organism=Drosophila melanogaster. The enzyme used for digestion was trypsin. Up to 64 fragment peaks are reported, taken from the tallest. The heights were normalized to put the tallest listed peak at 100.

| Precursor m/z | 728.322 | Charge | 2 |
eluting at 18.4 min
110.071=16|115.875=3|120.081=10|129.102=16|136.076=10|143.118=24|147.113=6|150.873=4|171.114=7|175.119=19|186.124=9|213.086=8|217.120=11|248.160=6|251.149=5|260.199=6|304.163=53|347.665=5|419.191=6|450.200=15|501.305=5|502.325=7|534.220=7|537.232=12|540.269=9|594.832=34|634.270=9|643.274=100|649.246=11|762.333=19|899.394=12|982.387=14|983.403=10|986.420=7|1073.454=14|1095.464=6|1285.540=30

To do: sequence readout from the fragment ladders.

The uncharged mass of the precursor at m/z 728.322 (2+) is 1454.629 Da.

For the y series, read from the C-terminus and start from water plus a proton (19.018):
y1 175.119: +156.101 = R
y2 304.163: +129.044 = E
y3 419.191: +115.028 = D
y4 534.220: +115.029 = D
y5 649.246: +115.026 = D
y6 762.333: +113.087 = L/I
y7 899.394: +137.061 = H
y8 986.420: +87.026 = S
y9 1073.454: +87.034 = S
y11 1285.540: +212.086 = possibly D + P (order not shown)
Last y ion to whole peptide (MH+): 170.10 = possibly A + V, or G + L/I (order not shown)

What the steps support is (170.10 Da)(212.086 Da)SSHLDDDER; they leave the rest open. L = Leu or Ile.

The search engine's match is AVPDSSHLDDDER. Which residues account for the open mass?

170.10 = AV (calculated 170.106)
212.086 = PD (calculated 212.080)
Peptide mass: 1454.627 Da (calculated).

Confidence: 99%
Fragment assignments: {"110.071": "H immonium", "143.118": "a(2)", "171.114": "b(2)", "175.119": "y(1)", "304.163": "y(2)", "347.665": "b(7)^2", "419.191": "y(3)", "450.200": "y(7)^2", "534.220": "y(4)", "537.232": "y(9)^2", "634.270": "y(11)-H2O^2", "643.274": "y(11)^2", "649.246": "y(5)", "762.333": "y(6)", "899.394": "y(7)", "986.420": "y(8)", "1073.454": "y(9)", "1285.540": "y(11)"}